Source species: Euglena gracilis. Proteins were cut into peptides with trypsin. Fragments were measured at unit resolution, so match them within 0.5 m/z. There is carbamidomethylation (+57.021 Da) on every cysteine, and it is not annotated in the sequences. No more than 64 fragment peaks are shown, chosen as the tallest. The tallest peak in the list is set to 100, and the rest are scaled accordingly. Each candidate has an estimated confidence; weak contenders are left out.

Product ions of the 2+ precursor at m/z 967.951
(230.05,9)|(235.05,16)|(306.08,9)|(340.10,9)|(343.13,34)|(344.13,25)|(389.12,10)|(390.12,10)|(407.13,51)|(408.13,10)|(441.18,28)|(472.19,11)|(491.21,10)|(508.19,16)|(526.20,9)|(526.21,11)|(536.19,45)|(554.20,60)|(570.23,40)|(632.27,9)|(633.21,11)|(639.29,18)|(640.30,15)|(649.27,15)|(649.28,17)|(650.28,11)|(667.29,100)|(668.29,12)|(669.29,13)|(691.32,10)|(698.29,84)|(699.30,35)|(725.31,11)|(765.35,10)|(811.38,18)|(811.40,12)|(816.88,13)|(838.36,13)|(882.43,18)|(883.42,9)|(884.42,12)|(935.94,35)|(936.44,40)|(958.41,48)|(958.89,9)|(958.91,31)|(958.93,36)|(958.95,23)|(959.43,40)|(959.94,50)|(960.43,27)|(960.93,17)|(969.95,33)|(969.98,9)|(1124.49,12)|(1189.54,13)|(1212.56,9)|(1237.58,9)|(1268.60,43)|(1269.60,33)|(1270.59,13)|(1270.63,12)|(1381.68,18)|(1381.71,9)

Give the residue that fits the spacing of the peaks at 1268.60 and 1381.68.
A residue mass of 113.08, that of leucine or isoleucine (L/I), matches the observed gap of 113.08.

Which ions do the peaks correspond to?
b6 at 667.29 | y5 at 698.29 | b5 at 554.20 | b4 at 407.13 | precursor-NH3²⁺ at 959.94 | b5-H2O at 536.19 | y11 at 1268.60 | y4 at 570.23 | precursor-H2O²⁺ at 958.93 | y5+i at 699.30 | y11+i at 1269.60 | y3 at 441.18 | y7 at 882.43 | y12 at 1381.68 | a6 at 639.29 | y6 at 811.38 | b6-H2O at 649.28 | b2 at 235.05 | b8 at 838.36 | b6+i at 668.29 | b11 at 1124.49 | a5 at 526.21 | b4+i at 408.13 | y12²⁺ at 691.32 | b4-H2O at 389.12 | b12 at 1237.58 | y7+i at 883.42 | b3 at 306.08

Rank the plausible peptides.
1. M[Oxidation]SATFIGNNTAIQEM[Oxidation]FK (99%)

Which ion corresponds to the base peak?
Identity of m/z 667.29: b6 - the first 6 residues (MSATFI), charge 1+.

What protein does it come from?
Tubulin beta chain (TUBB, P12457), residues 360 to 376 (not unique: other genes encoding it, 1).

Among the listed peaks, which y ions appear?
y3, y4, y5, y6, y7, y11 and y12.